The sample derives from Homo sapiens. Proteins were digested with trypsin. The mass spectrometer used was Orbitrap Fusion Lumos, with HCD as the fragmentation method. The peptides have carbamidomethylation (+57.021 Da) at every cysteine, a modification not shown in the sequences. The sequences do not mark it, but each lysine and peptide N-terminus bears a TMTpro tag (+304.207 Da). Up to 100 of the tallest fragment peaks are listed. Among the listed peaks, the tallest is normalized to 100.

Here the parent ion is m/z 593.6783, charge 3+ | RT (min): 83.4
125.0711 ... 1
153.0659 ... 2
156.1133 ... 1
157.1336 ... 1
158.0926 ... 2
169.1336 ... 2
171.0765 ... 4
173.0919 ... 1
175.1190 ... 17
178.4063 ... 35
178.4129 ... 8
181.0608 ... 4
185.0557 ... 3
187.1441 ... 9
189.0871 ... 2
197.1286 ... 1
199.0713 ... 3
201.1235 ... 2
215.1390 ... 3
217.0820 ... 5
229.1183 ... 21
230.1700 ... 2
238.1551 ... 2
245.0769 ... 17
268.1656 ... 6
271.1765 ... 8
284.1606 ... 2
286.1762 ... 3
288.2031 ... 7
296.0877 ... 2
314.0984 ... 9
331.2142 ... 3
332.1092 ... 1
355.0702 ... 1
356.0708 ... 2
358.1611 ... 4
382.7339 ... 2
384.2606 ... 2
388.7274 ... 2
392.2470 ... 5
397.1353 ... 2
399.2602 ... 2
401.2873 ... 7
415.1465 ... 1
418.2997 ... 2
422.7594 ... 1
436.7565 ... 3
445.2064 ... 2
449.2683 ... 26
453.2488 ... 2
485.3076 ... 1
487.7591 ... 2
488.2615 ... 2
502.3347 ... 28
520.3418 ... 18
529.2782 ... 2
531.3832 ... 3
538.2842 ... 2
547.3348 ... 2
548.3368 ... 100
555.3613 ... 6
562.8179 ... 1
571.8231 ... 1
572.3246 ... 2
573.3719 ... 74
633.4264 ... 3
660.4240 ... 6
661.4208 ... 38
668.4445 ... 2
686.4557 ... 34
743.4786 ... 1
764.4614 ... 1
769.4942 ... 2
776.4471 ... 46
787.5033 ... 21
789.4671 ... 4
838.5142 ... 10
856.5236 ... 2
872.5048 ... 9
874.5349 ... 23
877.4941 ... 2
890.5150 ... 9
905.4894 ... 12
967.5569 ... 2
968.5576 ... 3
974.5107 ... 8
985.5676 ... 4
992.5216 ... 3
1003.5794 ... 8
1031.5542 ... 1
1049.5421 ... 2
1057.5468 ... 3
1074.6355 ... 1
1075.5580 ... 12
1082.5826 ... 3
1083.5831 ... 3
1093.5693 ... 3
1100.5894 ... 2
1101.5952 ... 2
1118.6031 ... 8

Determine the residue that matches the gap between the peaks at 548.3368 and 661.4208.
The residue mass of leucine or isoleucine (L/I) is 113.0841, which matches the gap of 113.0840.

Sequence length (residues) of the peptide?
Peptide length = 14 residues.

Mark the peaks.
175.1190 (y1) | 288.2031 (y2) | 401.2873 (y3) | 502.3347 (y4) | 573.3719 (y5) | 686.4557 (y6) | 787.5033 (y7) | 874.5349 (y8) | 1003.5794 (y9) | 1118.6031 (y10) | 392.2470 (b1) | 449.2683 (b2) | 548.3368 (b3) | 661.4208 (b4) | 776.4471 (b5) | 905.4894 (b6) | 992.5216 (b7) | 1093.5693 (b8) | 158.0926 (y1-17) | 271.1765 (y2-17) | 384.2606 (y3-17) | 485.3076 (y4-17) | 555.3613 (y5-18) | 668.4445 (y6-18) | 769.4942 (y7-18) | 856.5236 (y8-18) | 985.5676 (y9-18) | 1100.5894 (y10-18) | 974.5107 (b7-18) | 1075.5580 (b8-18) | 520.3418 (a3) | 633.4264 (a4) | 877.4941 (a6) | 171.0765 (int(ST-18)) | 173.0919 (int(AT)) | 187.1441 (int(TI-28)) | 189.0871 (int(ST)) | 197.1286 (int(TI-18)) | 199.0713 (int(ES-18)) | 201.1235 (int(LD-28)) | 215.1390 (int(TI)) | 217.0820 (int(ES)) | 229.1183 (int(LD)) | 245.0769 (int(DE)) | 268.1656 (int(TIA-18)) | 286.1762 (int(TIA)) | 314.0984 (int(DES-18)) | 332.1092 (int(DES)) | 358.1611 (int(LDE)) | 399.2602 (int(IATI)) | 1101.5952 (y10-18 isotope)

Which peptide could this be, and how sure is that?
- SGVLDESTIATILR: 99%

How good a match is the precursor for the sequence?
Taking 593.6776 as the calculated m/z, the error equals +1.2 ppm.

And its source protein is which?
Serine/threonine-protein kinase OSR1 (OXSR1, O95747), residues 115 to 128.